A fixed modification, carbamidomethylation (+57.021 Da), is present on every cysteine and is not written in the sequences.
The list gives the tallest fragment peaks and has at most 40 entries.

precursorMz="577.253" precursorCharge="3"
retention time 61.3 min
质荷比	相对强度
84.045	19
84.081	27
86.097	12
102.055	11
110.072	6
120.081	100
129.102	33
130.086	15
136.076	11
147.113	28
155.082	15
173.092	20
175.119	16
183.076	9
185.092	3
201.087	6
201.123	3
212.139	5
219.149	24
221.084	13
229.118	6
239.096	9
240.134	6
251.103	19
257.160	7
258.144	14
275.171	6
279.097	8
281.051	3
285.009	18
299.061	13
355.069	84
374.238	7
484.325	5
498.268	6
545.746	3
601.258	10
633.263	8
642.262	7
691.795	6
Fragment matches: y1 +K (147.113), y2 +Q (275.171), y3 +V (374.238), y10²⁺ (642.262), y11²⁺ +V (691.795), b2 +EA (201.087), y1-H2O (129.102), y1-NH3 (130.086), y2-H2O (257.160), y2-NH3 (258.144), y10-H2O²⁺ (633.263), b2-H2O (183.076), a1 (102.055), a2 (173.092), immonium E-H2O (84.045), immonium K-NH3 (84.081), immonium F (120.081)
Candidates:
1. EAFVEM(+15.99)CDDKDVQK (90%)
Neutral mass: 1728.737 Da

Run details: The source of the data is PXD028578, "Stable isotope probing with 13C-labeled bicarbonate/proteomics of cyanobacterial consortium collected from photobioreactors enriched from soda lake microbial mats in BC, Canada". Sample: Phormidium sp. OSCR. Conditions of this sample: material: cell pellet; treatment: 13C-bicarbonate (2% 13C); setting: stirred photobioreactor, 16:8 h light:dark. Digested with trypsin. Acquisition: HCD on Q Exactive.